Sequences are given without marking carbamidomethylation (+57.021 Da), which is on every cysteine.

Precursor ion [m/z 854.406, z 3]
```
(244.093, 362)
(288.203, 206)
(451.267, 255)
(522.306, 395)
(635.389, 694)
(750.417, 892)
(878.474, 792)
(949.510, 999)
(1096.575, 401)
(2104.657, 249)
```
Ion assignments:
  288.203 y2 +LR
  451.267 y3 +Y
  522.306 y4 +A
  635.389 y5 +I
  750.417 y6 +D
  878.474 y7 +Q
  949.510 y8 +A
  1096.575 y9 +F
  244.093 QD internal
Interpretation: YGGNAMVSEELQDAFAQDIAYLR (probable)
Intensity explained: 95%
Bond coverage: 8 of 22
Protein match: Acetylglutamate kinase (argB, A0ACD4B9X3)
Protein positions: 38-60
Measured neutral mass: 2560.196 Da

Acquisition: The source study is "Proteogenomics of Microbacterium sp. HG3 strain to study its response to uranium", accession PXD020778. Sample from Microbacterium sp. Sample conditions: strain: HG3. Enzymatic digestion was performed using trypsin. Analysis was carried out on Q Exactive HF.